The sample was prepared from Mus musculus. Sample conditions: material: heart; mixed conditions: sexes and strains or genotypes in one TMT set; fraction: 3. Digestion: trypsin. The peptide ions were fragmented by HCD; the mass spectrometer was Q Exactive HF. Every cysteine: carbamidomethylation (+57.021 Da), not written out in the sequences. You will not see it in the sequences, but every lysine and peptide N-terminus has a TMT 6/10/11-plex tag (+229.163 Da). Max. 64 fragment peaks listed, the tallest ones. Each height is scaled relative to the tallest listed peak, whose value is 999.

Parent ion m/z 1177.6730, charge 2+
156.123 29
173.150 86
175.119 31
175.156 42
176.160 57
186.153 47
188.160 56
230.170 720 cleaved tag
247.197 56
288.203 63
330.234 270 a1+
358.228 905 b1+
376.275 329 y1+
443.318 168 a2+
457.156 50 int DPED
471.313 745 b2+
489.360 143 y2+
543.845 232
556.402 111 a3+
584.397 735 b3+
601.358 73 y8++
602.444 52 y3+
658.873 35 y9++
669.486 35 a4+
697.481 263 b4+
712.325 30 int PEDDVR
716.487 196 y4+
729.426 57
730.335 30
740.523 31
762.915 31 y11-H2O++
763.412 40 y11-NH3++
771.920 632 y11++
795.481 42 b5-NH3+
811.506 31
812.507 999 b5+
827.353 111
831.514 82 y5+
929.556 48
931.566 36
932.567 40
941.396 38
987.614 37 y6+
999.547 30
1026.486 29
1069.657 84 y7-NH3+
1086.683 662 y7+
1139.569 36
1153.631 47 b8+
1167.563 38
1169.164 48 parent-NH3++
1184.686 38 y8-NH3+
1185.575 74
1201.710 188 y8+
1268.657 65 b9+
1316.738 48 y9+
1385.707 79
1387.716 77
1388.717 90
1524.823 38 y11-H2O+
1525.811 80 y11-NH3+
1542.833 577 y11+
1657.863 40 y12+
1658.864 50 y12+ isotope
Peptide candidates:
1. QLLIDPEDDVRDNILK	0.99
Modified residues: only the fixed ones
Monoisotopic mass: 2353.3259 Da
Error: +2.4 ppm
Share of listed intensity explained: 85%
Bond coverage: 14 of 15
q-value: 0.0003
Measured neutral mass: 2353.331 Da